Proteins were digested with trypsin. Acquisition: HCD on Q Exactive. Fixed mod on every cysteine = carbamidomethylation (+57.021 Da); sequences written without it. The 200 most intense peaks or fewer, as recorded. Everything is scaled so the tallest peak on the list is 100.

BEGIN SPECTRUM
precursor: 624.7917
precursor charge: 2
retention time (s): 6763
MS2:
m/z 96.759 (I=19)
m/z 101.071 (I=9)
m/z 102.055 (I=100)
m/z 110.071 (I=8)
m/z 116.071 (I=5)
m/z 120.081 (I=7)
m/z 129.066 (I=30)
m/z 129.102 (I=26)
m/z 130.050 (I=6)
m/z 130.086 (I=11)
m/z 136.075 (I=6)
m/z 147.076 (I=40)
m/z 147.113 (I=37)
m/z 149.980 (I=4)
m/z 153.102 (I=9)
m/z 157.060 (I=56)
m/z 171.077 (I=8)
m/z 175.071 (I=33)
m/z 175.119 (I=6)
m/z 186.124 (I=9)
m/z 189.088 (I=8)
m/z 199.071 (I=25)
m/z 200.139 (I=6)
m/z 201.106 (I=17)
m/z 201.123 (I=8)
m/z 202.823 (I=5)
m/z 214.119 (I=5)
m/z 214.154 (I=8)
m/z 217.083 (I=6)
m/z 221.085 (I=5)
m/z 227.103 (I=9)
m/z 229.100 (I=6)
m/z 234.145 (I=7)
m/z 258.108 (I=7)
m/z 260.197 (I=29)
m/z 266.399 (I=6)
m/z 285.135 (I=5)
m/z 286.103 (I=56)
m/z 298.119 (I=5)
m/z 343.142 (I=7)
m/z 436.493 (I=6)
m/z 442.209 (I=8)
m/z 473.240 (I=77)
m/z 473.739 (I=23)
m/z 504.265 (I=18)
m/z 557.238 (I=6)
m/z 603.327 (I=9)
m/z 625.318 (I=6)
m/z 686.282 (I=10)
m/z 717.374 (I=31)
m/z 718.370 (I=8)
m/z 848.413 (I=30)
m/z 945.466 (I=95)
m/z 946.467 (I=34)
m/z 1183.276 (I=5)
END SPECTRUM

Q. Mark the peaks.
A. imm. E 102.055 | y8 945.466 | y8²⁺ 473.240 | b3-H2O 286.103 | b2-H2O 157.060 | a2 147.076 | y1 147.113 | y8 13C 946.467 | b2 175.071 | y6 717.374 | y7 848.413 | y2 260.197 | y1-H2O 129.102 | internal SE-H2O 199.071 | y8²⁺ 13C 473.739 | y4 504.265 | internal PM-CO 201.106 | y1-NH3 130.086 | internal PMNVDE 686.282 | internal NV-CO 186.124 | y5 603.327 | internal EP 227.103 | internal PMNV 442.209 | internal SE-CO 189.088 | internal PMN 343.142 | internal SE 217.083 | internal PMNVD 557.238 | internal PM 229.100 | internal NV 214.119

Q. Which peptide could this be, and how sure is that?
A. SSEPMNVDEIK
Reliability: 99%

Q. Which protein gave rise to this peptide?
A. Nucleophosmin (TRIADDRAFT_58657, B3S3B2, Trichoplax adhaerens), residues 167 to 177.